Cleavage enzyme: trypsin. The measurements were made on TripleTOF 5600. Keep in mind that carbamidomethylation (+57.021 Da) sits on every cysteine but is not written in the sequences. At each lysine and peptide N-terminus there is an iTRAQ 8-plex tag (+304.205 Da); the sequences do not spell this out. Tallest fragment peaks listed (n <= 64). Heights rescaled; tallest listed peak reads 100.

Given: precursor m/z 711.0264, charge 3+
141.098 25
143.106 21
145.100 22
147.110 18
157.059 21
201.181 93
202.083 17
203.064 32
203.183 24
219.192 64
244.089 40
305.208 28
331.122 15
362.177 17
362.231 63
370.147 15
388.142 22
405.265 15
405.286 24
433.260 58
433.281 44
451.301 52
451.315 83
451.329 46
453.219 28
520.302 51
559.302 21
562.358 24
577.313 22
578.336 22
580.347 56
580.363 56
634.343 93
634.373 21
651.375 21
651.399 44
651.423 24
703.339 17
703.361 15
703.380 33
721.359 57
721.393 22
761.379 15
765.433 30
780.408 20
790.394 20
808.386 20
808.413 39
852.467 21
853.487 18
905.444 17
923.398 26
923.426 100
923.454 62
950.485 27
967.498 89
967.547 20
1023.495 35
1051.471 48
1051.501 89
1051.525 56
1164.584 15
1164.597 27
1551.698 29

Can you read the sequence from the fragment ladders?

The precursor ion at m/z 711.0264 carries charge 3+, so its neutral mass is 2130.057 Da.

y ions in order from the C-terminus, measured from water plus a proton (19.018):
y1 451.315: +432.297 = K(+304.21)
y2 580.363: +129.048 = E
y3 651.399: +71.036 = A
y4 765.433: +114.034 = N
y5 852.467: +87.034 = S
y6 967.498: +115.031 = D
Spacing between the final y ion and MH+: 1163.57 = a gap, left open

The b-ion series, read from the N-terminus, with a start of 1.007 (one proton):
b1 362.231: +361.224 = G with the terminal +304.21
b3 520.302: +158.071 = a gap that could be A + S, or G + T
b ion 634.343: +114.041 = possibly N, or G + G
b ion 808.413: +174.070 = possibly S + S
b ion 923.426: +115.013 = D
b ion 1051.501: +128.075 = Q
b ion 1164.584: +113.083 = L/I

Combined: G<158.071><114.041><174.070>DQLDSNAEK. These steps give only the mass of each gap. I and L are not distinguished.

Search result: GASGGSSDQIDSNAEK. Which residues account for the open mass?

158.071 = AS (calculated 158.069)
114.041 = GG (calculated 114.043)
174.070 = SS (calculated 174.064)
The peptide's calculated mass is 2130.065 Da.

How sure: secure
Ion assignments:
mz,ion
923.426,b8
634.343,b5
967.498,y6
1051.501,b9
451.315,y1
362.231,b1
580.363,y2
520.302,b3
651.399,y3
808.413,b7
1023.495,a9
203.064,internal SD
765.433,y4
1551.698,b14
950.485,y6-NH3
562.358,y2-H2O
388.142,internal DSNA
634.373,y3-NH3
852.467,y5
780.408,a7
790.394,b7-H2O
905.444,b8-H2O
202.083,internal SN
1164.584,b10
331.122,internal SDQ
703.361,b6-H2O